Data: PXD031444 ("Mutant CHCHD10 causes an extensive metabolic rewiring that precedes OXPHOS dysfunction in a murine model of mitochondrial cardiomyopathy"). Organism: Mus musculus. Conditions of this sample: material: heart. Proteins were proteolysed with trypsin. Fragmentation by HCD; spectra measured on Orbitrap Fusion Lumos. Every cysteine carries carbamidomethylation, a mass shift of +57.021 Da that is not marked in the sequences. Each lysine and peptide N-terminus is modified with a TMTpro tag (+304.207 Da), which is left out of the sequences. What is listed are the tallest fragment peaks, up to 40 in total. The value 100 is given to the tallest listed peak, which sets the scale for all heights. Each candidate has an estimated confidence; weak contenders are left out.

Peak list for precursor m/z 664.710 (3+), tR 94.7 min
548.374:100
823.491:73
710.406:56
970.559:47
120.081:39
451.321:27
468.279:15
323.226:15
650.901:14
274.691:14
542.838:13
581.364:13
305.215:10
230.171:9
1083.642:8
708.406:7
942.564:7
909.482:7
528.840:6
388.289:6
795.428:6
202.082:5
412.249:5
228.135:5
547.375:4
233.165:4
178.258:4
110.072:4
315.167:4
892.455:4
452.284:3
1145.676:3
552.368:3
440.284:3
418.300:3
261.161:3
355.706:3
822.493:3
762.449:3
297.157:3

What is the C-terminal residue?
K, lysine.

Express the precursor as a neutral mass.
Evaluating 3 × (m/z − 1.00728) gives 1991.108 Da.

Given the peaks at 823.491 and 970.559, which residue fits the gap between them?
They sit 147.068 apart, and that matches phenylalanine (F) (residue mass 147.068).

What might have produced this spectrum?
- YIELFLNSCPK (very strong, 99%)

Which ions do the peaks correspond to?
  120.081 immonium F
  202.082 NS internal
  228.135 LN internal
  233.165 LF-CO internal
  261.161 LF internal
  274.691 y2^2+
  297.157 LNS-H2O internal
  305.215 whole tag
  315.167 LNS internal
  440.284 a1
  451.321 y1
  468.279 b1
  548.374 y2
  581.364 b2
  708.406 y3
  710.406 b3
  823.491 b4
  892.455 y5-NH3
  909.482 y5
  942.564 a5
  970.559 b5
  1083.642 b6

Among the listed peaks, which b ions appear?
b1, b2, b3, b4, b5 and b6.

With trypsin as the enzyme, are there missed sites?
Zero missed sites.